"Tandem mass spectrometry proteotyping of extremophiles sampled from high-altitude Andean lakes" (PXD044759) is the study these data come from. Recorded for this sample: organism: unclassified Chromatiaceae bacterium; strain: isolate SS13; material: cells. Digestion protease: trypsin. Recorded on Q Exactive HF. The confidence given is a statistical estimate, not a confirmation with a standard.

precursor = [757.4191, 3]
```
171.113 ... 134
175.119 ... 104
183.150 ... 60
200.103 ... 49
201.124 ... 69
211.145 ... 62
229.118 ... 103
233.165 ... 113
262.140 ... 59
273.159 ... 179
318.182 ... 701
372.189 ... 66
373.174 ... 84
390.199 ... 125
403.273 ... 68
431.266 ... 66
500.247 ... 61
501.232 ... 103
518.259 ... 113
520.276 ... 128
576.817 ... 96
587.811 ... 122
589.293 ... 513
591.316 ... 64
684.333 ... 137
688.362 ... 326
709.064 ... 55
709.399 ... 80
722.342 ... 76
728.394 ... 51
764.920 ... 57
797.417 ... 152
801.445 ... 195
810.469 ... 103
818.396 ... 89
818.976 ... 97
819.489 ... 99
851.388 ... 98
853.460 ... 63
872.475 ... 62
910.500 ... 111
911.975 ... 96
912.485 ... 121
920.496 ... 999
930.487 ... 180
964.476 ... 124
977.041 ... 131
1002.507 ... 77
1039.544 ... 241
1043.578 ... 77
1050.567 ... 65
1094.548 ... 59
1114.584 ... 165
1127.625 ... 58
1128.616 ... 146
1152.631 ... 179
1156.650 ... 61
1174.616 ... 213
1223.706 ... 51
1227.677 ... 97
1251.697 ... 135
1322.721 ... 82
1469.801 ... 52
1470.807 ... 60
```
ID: GLFLPVDRTDILELVAQQDK
Probability: 0.99
Elemental formula: C102H168N26O32
Neutral mass: 2269.235 Da
Order not shown by the fragments: G1-L2, P5-D7, R8-D10, D19-K20
Fragment annotation: 171.113 b2, 183.150 int. LP-CO, 200.103 int. AQ, 201.124 int. DI-CO, 211.145 int. LP, 229.118 int. DI, 262.140 y2, 318.182 b3, 372.189 y3-H2O, 373.174 y3-NH3, 390.199 y3, 403.273 a4, 431.266 b4, 500.247 y4-H2O, 501.232 y4-NH3, 518.259 y4, 589.293 y5, 684.333 int. PVDRTD, 688.362 y6, 764.920 y13++, 801.445 y7, 911.975 y16-NH3++, 912.485 y8-H2O, 920.496 y16++, 930.487 y8, 977.041 y17++, 1043.578 y9, 1050.567 y18++, 1114.584 b10, 1156.650 y10, 1227.677 b11, 1469.801 b13, 1470.807 b13 iso1